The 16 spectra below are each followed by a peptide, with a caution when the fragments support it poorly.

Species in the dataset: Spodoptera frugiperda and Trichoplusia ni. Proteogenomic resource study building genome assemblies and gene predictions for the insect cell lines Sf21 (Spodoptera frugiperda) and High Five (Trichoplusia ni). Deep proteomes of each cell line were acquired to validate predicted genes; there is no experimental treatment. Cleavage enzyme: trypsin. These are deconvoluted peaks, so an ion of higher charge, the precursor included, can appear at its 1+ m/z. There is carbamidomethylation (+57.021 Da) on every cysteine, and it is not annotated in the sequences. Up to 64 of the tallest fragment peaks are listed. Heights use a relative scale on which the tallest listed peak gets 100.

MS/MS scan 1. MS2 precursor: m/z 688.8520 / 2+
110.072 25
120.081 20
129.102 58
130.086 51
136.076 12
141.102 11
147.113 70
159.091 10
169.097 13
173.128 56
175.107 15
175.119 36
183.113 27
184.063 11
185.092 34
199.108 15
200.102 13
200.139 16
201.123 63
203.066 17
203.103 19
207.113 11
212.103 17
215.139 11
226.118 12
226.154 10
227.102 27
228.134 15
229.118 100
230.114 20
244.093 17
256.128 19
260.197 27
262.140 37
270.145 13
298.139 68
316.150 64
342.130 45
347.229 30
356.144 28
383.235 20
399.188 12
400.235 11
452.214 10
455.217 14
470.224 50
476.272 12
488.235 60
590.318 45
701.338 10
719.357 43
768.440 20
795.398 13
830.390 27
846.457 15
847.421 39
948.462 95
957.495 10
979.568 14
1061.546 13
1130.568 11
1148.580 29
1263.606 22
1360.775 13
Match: IDSLTQENESLK
Probability correct: 90%
Formula: C57H97N15O24
Fragment matches: 147.113 = y1+ +K, 260.197 = y2+ +L, 347.229 = y3+ +S, 476.272 = y4+ +E, 590.318 = y5+ +N, 719.357 = y6+ +E, 847.421 = y7+ +Q, 948.462 = y8+ +T, 1061.546 = y9+ +L, 1148.580 = y10+ +S, 1263.606 = y11+ +D, 229.118 = b2+ +ID, 316.150 = b3+ +S, 129.102 = y1-H2O+, 130.086 = y1-NH3+, 830.390 = y7-NH3+, 1130.568 = y10-H2O+, 298.139 = b3-H2O+, 201.123 = a2+, 203.066 = int(DS), 212.103 = int(TQ-H2O), 215.139 = int(LT), 230.114 = int(TQ), 244.093 = int(EN)

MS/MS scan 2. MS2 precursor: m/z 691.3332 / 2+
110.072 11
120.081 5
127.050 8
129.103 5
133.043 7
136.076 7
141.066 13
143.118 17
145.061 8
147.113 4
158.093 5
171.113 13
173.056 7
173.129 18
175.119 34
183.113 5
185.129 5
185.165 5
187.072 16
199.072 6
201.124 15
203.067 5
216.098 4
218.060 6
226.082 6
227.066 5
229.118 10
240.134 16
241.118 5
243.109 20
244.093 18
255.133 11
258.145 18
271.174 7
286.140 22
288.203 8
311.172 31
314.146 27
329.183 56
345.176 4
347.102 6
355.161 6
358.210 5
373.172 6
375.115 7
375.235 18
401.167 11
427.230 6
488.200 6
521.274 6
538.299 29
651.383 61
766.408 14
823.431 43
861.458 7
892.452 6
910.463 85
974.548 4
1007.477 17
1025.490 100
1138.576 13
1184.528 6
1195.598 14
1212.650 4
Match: AN[Deamidated]GLDSGDIYSLR
Probability correct: 95%
Formula: C58H92N16O23
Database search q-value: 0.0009
Fragment matches: 175.119 = y1+ +R, 288.203 = y2+ +L, 375.235 = y3+ +S, 538.299 = y4+ +Y, 651.383 = y5+ +I, 766.408 = y6+ +D, 823.431 = y7+ +G, 910.463 = y8+ +S, 1025.490 = y9+ +D, 1138.576 = y10+ +L, 1195.598 = y11+ +G, 187.072 = b2+ +AN[Deamidated], 244.093 = b3+ +G, 158.093 = y1-NH3+, 271.174 = y2-NH3+, 358.210 = y3-NH3+, 521.274 = y4-NH3+, 892.452 = y8-H2O+, 1007.477 = y9-H2O+, 226.082 = b3-H2O+, 227.066 = b3-NH3+, 216.098 = a3+, 127.050 = int(SG-H2O), 143.118 = int(GL-CO), 145.061 = int(SG), 171.113 = int(GL), 173.056 = int(N[Deamidated]G), 173.129 = int(SL-CO), 183.113 = int(SL-H2O), 201.124 = int(SL), 203.067 = int(DS), 229.118 = int(LD), 286.140 = int(N[Deamidated]GL), 373.172 = int(GLDS), 375.115 = int(DSGD), 401.167 = int(N[Deamidated]GLD), 136.076 = imm(Y)

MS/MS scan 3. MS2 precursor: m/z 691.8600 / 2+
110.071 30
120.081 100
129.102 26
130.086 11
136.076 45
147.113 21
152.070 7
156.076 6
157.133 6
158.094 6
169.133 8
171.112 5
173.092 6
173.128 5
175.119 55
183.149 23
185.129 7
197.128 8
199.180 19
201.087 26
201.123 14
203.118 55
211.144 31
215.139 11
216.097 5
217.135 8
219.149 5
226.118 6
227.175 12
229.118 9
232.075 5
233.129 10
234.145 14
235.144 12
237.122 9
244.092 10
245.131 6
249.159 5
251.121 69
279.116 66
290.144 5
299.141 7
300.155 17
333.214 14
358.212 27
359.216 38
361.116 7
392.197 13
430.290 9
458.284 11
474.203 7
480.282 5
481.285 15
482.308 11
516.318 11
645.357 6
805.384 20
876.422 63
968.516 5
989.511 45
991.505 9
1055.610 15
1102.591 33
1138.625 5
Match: none found

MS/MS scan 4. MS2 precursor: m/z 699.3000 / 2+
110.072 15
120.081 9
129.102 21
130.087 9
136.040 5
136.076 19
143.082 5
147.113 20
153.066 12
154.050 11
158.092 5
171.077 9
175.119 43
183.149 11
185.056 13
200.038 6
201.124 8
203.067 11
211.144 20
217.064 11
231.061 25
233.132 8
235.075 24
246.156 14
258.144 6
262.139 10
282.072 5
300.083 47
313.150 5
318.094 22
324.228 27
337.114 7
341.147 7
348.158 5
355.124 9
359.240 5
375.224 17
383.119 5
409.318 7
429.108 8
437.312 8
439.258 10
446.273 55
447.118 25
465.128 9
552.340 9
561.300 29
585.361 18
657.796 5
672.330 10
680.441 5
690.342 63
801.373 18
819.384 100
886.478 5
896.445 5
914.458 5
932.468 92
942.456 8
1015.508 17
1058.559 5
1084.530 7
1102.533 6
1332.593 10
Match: DDSM[Oxidation]LEEDSLAR selected as M+1
Probability correct: 99%
Formula: C54H89N15O26S
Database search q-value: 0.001
Fragment matches: 175.119 = y1+ +R, 246.156 = y2+ +A, 359.240 = y3+ +L, 446.273 = y4+ +S, 561.300 = y5+ +D, 690.342 = y6+ +E, 819.384 = y7+ +E, 932.468 = y8+ +L, 231.061 = b2+ +DD, 318.094 = b3+ +S, 465.128 = b4+ +M[Oxidation], 158.092 = y1-NH3+, 672.330 = y6-H2O+, 801.373 = y7-H2O+, 914.458 = y8-H2O+, 1015.508 = y9-CH4SO+, 1102.533 = y10-CH4SO+, 300.083 = b3-H2O+, 447.118 = b4-H2O+, 203.067 = a2+, 201.124 = int(SL), 217.064 = int(SM[Oxidation]-H2O), 235.075 = int(SM[Oxidation]), 348.158 = int(SM[Oxidation]L)

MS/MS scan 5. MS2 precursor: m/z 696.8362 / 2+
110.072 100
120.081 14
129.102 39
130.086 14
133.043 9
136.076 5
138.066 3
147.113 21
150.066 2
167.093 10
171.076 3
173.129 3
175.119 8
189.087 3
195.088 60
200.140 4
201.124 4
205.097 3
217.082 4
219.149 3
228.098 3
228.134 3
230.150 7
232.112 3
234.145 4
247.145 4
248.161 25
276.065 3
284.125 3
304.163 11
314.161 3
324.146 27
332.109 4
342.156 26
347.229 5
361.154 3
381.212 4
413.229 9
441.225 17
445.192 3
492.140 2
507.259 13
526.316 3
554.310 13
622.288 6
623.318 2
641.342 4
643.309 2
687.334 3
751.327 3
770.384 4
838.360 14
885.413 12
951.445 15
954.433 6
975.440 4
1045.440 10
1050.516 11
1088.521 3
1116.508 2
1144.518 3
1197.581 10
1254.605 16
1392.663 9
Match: HGFVLSEDCVTK selected as M+1
Probability correct: 99%
Formula: C60H94N16O20S
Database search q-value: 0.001
Fragment matches: 147.113 = y1+ +K, 248.161 = y2+ +T, 347.229 = y3+ +V, 507.259 = y4+ +C, 622.288 = y5+ +D, 751.327 = y6+ +E, 838.360 = y7+ +S, 951.445 = y8+ +L, 1050.516 = y9+ +V, 1197.581 = y10+ +F, 1254.605 = y11+ +G, 195.088 = b2+ +HG, 342.156 = b3+ +F, 441.225 = b4+ +V, 554.310 = b5+ +L, 641.342 = b6+ +S, 770.384 = b7+ +E, 885.413 = b8+ +D, 1045.440 = b9+ +C, 1144.518 = b10+ +V, 129.102 = y1-H2O+, 130.086 = y1-NH3+, 230.150 = y2-H2O+, 324.146 = b3-H2O+, 167.093 = a2+, 314.161 = a3+, 413.229 = a4+, 526.316 = a5+, 1116.508 = a10+, 687.334 = precursor-H2O++, 173.129 = int(LS-CO), 189.087 = int(SE-CO), 201.124 = int(LS), 205.097 = int(GF), 217.082 = int(SE), 219.149 = int(FV-CO), 247.145 = int(FV), 276.065 = int(DC), 304.163 = int(GFV), 332.109 = int(SED), 361.154 = int(CVT), 445.192 = int(LSED), 492.140 = int(SEDC), 110.072 = imm(H), 120.081 = imm(F), 133.043 = imm(C(cam))

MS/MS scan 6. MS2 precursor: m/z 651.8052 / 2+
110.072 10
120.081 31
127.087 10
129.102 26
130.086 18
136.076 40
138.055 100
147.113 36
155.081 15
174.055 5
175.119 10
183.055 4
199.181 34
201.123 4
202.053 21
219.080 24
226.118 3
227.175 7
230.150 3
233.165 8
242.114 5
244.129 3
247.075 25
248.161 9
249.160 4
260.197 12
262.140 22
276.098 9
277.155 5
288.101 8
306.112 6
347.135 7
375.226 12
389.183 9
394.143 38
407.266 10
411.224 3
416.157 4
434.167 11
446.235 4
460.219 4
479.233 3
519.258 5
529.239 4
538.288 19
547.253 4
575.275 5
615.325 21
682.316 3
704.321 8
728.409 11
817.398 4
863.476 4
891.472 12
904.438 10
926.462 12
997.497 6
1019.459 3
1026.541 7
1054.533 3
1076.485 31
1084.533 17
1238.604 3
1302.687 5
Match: AM[Oxidation]SAGW[Dioxidation]IYLDK
Probability correct: 85%
Formula: C58H87N13O19S
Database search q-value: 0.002
Fragment matches: 147.113 = y1+ +K, 262.140 = y2+ +D, 375.226 = y3+ +L, 538.288 = y4+ +Y, 926.462 = y7+ +GW[Dioxidation]I, 997.497 = y8+ +A, 1084.533 = y9+ +S, 219.080 = b2+ +AM[Oxidation], 306.112 = b3+ +S, 434.167 = b5+ +AG, 129.102 = y1-H2O+, 130.086 = y1-NH3+, 244.129 = y2-H2O+, 155.081 = b2-CH4SO+, 242.114 = b3-CH4SO+, 288.101 = b3-H2O+, 416.157 = b5-H2O+, 347.135 = int(AGW[Dioxidation]), 389.183 = int(GW[Dioxidation]I), 460.219 = int(AGW[Dioxidation]I), 136.076 = imm(Y)

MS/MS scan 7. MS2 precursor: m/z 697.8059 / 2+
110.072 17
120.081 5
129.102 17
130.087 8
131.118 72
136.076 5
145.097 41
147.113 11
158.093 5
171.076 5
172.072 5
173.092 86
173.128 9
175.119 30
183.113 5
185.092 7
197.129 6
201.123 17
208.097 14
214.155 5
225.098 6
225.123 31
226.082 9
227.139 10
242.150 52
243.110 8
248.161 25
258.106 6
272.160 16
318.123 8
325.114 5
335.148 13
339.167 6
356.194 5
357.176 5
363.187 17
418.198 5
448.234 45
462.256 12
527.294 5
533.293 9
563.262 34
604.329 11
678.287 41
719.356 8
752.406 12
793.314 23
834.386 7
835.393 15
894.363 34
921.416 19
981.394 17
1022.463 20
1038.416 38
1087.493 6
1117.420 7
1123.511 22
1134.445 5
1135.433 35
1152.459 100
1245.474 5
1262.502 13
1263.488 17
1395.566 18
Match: LQNGSTDDDLCR selected as M+1
Probability correct: 99%
Formula: C53H88N18O24S
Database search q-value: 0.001
Fragment matches: 175.119 = y1+ +R, 335.148 = y2+ +C, 448.234 = y3+ +L, 563.262 = y4+ +D, 678.287 = y5+ +D, 793.314 = y6+ +D, 894.363 = y7+ +T, 981.394 = y8+ +S, 1038.416 = y9+ +G, 1152.459 = y10+ +N, 242.150 = b2+ +LQ, 356.194 = b3+ +N, 158.093 = y1-NH3+, 318.123 = y2-NH3+, 1134.445 = y10-H2O+, 1135.433 = y10-NH3+, 1262.502 = y11-H2O+, 1263.488 = y11-NH3+, 225.123 = b2-NH3+, 339.167 = b3-NH3+, 214.155 = a2+, 172.072 = int(NG), 243.110 = int(QN)

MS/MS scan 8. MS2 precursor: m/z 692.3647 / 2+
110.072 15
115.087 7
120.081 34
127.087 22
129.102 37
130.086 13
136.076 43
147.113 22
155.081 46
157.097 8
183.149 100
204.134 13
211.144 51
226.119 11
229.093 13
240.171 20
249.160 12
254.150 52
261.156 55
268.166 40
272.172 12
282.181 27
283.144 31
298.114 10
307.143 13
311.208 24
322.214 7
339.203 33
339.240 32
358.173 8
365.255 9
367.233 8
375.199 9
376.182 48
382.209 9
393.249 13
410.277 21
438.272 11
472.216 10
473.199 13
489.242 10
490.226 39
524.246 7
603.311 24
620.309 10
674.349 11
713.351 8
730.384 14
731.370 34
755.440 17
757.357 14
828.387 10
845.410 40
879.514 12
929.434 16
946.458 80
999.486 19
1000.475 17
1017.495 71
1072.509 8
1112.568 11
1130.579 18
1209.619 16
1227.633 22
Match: VGPLATNGALNN[Deamidated]GGK
Probability correct: 90%
Runners-up: VGPLATNGALN[Deamidated]NGGK (confidence 10%)
Same sequence; the site is what is uncertain.
Formula: C58H98N18O21
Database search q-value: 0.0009
Fragment matches under the best match: 147.113 = y1+ +K, 204.134 = y2+ +G, 261.156 = y3+ +G, 376.182 = y4+ +N[Deamidated], 490.226 = y5+ +N, 603.311 = y6+ +L, 674.349 = y7+ +A, 731.370 = y8+ +G, 845.410 = y9+ +N, 946.458 = y10+ +T, 1017.495 = y11+ +A, 1130.579 = y12+ +L, 1227.633 = y13+ +P, 157.097 = b2+ +VG, 254.150 = b3+ +P, 367.233 = b4+ +L, 438.272 = b5+ +A, 130.086 = y1-NH3+, 358.173 = y4-H2O+, 473.199 = y5-NH3+, 828.387 = y9-NH3+, 929.434 = y10-NH3+, 999.486 = y11-H2O+, 1000.475 = y11-NH3+, 1112.568 = y12-H2O+, 1209.619 = y13-H2O+, 129.102 = a2+, 339.240 = a4+, 410.277 = a5+, 127.087 = int(GP-CO), 155.081 = int(GP), 183.149 = int(PL-CO), 211.144 = int(PL), 268.166 = int(GPL), 282.181 = int(PLA), 339.203 = int(GPLA)

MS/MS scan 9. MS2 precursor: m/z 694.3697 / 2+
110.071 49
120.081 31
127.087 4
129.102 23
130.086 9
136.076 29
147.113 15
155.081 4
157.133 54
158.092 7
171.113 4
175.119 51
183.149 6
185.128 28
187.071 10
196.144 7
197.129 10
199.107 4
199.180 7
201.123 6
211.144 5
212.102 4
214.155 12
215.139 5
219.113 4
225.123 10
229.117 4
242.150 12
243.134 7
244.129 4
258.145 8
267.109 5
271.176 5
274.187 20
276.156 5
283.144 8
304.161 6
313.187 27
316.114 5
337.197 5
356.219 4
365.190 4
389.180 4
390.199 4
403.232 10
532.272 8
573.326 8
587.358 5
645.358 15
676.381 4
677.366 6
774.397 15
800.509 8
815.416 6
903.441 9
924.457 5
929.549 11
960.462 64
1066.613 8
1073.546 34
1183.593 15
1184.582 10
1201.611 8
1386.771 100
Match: AIQLGEELEVER selected as M+2
Probability correct: 99%
Formula: C59H100N16O22
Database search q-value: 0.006
Fragment matches: 175.119 = y1+ +R, 304.161 = y2+ +E, 403.232 = y3+ +V, 532.272 = y4+ +E, 645.358 = y5+ +L, 774.397 = y6+ +E, 903.441 = y7+ +E, 960.462 = y8+ +G, 1073.546 = y9+ +L, 1201.611 = y10+ +Q, 185.128 = b2+ +AI, 313.187 = b3+ +Q, 158.092 = y1-NH3+, 1183.593 = y10-H2O+, 1184.582 = y10-NH3+, 157.133 = a2+, 171.113 = int(LG), 187.071 = int(GE), 201.123 = int(EV-CO), 214.155 = int(IQ-CO), 215.139 = int(EL-CO), 225.123 = int(EL-H2O), 229.117 = int(EV), 242.150 = int(IQ), 243.134 = int(EL), 316.114 = int(GEE)

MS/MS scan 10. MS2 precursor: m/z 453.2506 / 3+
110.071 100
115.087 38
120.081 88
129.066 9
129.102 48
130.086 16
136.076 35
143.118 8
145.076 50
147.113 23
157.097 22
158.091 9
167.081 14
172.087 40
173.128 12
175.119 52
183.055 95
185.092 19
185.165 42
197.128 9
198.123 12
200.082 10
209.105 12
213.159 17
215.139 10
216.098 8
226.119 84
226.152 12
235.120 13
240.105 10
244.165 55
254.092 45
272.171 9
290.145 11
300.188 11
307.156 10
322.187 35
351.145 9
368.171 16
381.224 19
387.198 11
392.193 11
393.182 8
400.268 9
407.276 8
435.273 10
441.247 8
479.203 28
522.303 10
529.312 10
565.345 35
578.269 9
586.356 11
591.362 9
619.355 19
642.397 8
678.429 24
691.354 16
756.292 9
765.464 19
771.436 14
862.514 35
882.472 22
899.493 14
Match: NEVIQEIEKPR selected as M+3
Probability correct: 90%
Formula: C58H99N17O20
Fragment matches: 175.119 = y1+ +R, 272.171 = y2+ +P, 400.268 = y3+ +K, 529.312 = y4+ +E, 642.397 = y5+ +I, 771.436 = y6+ +E, 899.493 = y7+ +Q, 158.091 = y1-NH3+, 882.472 = y7-NH3+, 441.247 = y7-H2O++, 216.098 = a2+

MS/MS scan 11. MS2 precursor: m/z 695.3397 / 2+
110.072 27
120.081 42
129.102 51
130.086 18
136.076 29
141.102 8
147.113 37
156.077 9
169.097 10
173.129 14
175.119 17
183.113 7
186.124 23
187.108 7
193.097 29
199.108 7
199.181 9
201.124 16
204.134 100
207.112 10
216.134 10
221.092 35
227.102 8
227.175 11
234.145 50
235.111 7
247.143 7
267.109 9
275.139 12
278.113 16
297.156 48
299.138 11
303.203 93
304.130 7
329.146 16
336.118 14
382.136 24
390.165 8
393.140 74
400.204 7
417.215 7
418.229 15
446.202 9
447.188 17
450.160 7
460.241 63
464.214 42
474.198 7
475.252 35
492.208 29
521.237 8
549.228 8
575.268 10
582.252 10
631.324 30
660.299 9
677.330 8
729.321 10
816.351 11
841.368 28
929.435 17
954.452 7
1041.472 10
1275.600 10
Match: ISFSLHEDPESK selected as M+1
Probability correct: 99%
Formula: C61H93N15O22
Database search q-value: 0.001
Protein match: Heat shock 70 kDa protein 14 (SFRICE019243.2, A0A2H1WS87)
Species: Spodoptera frugiperda
Fragment matches: 147.113 = y1+ +K, 234.145 = y2+ +S, 460.241 = y4+ +PE, 575.268 = y5+ +D, 841.368 = y7+ +HE, 954.452 = y8+ +L, 201.124 = b2+ +IS, 929.435 = b8+, 129.102 = y1-H2O+, 130.086 = y1-NH3+, 216.134 = y2-H2O+, 183.113 = b2-H2O+, 417.215 = b4-H2O+, 173.129 = a2+, 382.136 = int(HED), 110.072 = imm(H), 120.081 = imm(F)

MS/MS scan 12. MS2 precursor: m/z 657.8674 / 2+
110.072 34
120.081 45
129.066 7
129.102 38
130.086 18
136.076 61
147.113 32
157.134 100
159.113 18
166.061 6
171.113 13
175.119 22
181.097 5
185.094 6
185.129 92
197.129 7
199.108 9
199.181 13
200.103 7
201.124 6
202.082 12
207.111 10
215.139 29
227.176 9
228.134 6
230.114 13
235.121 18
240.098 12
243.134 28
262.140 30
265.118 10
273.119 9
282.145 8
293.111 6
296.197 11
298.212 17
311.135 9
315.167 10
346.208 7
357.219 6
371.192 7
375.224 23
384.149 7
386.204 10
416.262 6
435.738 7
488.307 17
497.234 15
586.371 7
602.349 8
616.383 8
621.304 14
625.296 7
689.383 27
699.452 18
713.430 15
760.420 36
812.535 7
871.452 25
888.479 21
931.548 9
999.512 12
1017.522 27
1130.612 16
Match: ALLEQASNLLDK
Probability correct: 99%
Formula: C57H99N15O20
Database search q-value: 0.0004
Fragment matches: 147.113 = y1+ +K, 262.140 = y2+ +D, 375.224 = y3+ +L, 488.307 = y4+ +L, 602.349 = y5+ +N, 689.383 = y6+ +S, 760.420 = y7+ +A, 888.479 = y8+ +Q, 1017.522 = y9+ +E, 1130.612 = y10+ +L, 185.129 = b2+ +AL, 298.212 = b3+ +L, 129.102 = y1-H2O+, 130.086 = y1-NH3+, 871.452 = y8-NH3+, 435.738 = y8-H2O++, 999.512 = y9-H2O+, 157.134 = a2+, 199.181 = int(LL-CO), 200.103 = int(QA), 202.082 = int(SN), 215.139 = int(LE-CO), 227.176 = int(LL), 228.134 = int(NL), 243.134 = int(LE), 273.119 = int(ASN), 315.167 = int(SNL), 371.192 = int(LEQ), 386.204 = int(ASNL)

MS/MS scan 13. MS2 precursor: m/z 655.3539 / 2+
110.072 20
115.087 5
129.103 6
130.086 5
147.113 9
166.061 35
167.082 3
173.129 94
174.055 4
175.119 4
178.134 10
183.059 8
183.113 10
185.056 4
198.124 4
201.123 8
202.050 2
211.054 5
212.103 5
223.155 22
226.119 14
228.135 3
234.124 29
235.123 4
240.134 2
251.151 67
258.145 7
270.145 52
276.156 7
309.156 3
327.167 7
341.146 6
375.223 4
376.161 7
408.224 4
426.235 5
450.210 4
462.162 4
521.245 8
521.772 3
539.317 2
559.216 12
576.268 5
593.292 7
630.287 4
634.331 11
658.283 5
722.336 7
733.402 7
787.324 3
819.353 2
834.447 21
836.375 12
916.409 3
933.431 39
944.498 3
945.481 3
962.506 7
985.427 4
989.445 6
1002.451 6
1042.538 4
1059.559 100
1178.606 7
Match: LHPQTVIAGW[Dioxidation]R
Probability correct: 90%
Formula: C59H92N18O16
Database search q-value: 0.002
Protein match: T-complex protein 1 subunit beta (LOC118263692, A0A9R0CWS6)
Species: Spodoptera frugiperda
Fragment matches: 175.119 = y1+ +R, 450.210 = y3+ +GW[Dioxidation], 521.245 = y4+ +A, 634.331 = y5+ +I, 733.402 = y6+ +V, 834.447 = y7+ +T, 962.506 = y8+ +Q, 1059.559 = y9+ +P, 251.151 = b2+ +LH, 376.161 = y2-NH3+, 309.156 = y5-NH3++, 944.498 = y8-H2O+, 945.481 = y8-NH3+, 1042.538 = y9-NH3+, 521.772 = y9-NH3++, 1178.606 = y10-H2O+, 223.155 = a2+, 327.167 = int(PQT), 426.235 = int(PQTV), 539.317 = int(PQTVI), 110.072 = imm(H)

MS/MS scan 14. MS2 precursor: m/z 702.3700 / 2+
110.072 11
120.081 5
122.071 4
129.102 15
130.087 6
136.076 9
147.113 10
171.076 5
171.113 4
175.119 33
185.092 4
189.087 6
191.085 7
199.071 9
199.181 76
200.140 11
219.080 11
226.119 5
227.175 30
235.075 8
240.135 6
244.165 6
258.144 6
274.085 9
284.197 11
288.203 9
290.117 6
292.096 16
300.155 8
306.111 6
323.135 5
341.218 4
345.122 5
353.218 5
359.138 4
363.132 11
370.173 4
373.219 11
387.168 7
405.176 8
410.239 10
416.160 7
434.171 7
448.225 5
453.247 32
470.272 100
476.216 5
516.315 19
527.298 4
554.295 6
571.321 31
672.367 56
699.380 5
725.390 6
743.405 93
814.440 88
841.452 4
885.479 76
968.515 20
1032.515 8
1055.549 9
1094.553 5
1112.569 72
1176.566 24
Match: LLGSM[Oxidation]AAATTPPTR selected as M+1
Probability correct: 99%
Formula: C59H103N17O20S
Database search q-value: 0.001
Fragment matches: 175.119 = y1+ +R, 373.219 = y3+ +PT, 470.272 = y4+ +P, 571.321 = y5+ +T, 672.367 = y6+ +T, 743.405 = y7+ +A, 814.440 = y8+ +A, 885.479 = y9+ +A, 1032.515 = y10+ +M[Oxidation], 1176.566 = y12+ +GS, 227.175 = b2+ +LL, 284.197 = b3+ +G, 453.247 = y4-NH3+, 554.295 = y5-NH3+, 725.390 = y7-H2O+, 968.515 = y10-CH4SO+, 1055.549 = y11-CH4SO+, 1112.569 = y12-CH4SO+, 353.218 = b4-H2O+, 199.181 = a2+, 171.113 = int(LG), 191.085 = int(M[Oxidation]A-CO), 219.080 = int(M[Oxidation]A), 235.075 = int(SM[Oxidation]), 240.135 = int(LGS-H2O), 258.144 = int(LGS), 274.085 = int(GSM[Oxidation]-H2O), 290.117 = int(M[Oxidation]AA), 292.096 = int(GSM[Oxidation]), 300.155 = int(TTP), 306.111 = int(SM[Oxidation]A), 363.132 = int(GSM[Oxidation]A)

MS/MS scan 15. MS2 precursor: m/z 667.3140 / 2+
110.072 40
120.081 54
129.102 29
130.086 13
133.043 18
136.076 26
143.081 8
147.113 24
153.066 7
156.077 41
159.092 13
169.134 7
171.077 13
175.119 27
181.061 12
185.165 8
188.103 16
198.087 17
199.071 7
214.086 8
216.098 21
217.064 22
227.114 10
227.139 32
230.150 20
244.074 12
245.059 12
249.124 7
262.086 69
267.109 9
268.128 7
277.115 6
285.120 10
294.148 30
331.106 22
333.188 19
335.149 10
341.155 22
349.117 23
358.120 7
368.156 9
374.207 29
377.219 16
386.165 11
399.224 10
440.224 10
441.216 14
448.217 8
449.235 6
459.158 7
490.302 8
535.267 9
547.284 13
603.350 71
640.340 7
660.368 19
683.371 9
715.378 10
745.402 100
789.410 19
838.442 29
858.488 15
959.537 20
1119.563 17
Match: M[Oxidation]NSFPTSLVNAH
Probability correct: 99%
Formula: C57H88N16O19S
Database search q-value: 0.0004
Fragment matches: 156.077 = y1+ +H, 227.114 = y2+ +A, 341.155 = y3+ +N, 440.224 = y4+ +V, 640.340 = y6+ +SL, 838.442 = y8+ +PT, 262.086 = b2+ +M[Oxidation]N, 349.117 = b3+ +S, 198.087 = b2-CH4SO+, 244.074 = b2-H2O+, 245.059 = b2-NH3+, 285.120 = b3-CH4SO+, 331.106 = b3-H2O+, 399.224 = int(PTSL), 110.072 = imm(H), 120.081 = imm(F)

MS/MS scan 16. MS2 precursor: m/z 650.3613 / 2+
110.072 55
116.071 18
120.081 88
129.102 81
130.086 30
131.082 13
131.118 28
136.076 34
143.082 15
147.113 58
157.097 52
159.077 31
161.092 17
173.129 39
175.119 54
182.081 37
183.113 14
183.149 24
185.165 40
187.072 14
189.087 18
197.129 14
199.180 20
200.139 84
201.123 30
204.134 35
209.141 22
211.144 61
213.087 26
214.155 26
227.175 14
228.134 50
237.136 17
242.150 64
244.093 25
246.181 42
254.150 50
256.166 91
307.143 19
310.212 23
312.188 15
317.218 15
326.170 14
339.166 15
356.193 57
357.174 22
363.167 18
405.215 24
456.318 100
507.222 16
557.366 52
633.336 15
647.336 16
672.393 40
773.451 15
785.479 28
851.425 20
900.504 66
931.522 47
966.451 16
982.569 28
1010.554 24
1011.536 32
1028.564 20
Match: ASLQDIDTPIVK
Probability correct: 99%
Formula: C57H98N14O20
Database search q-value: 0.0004
Fragment matches: 147.113 = y1+ +K, 246.181 = y2+ +V, 456.318 = y4+ +PI, 557.366 = y5+ +T, 672.393 = y6+ +D, 785.479 = y7+ +I, 900.504 = y8+ +D, 1028.564 = y9+ +Q, 159.077 = b2+ +AS, 129.102 = y1-H2O+, 130.086 = y1-NH3+, 1010.554 = y9-H2O+, 1011.536 = y9-NH3+, 254.150 = b3-H2O+, 131.082 = a2+, 310.212 = int(PIV)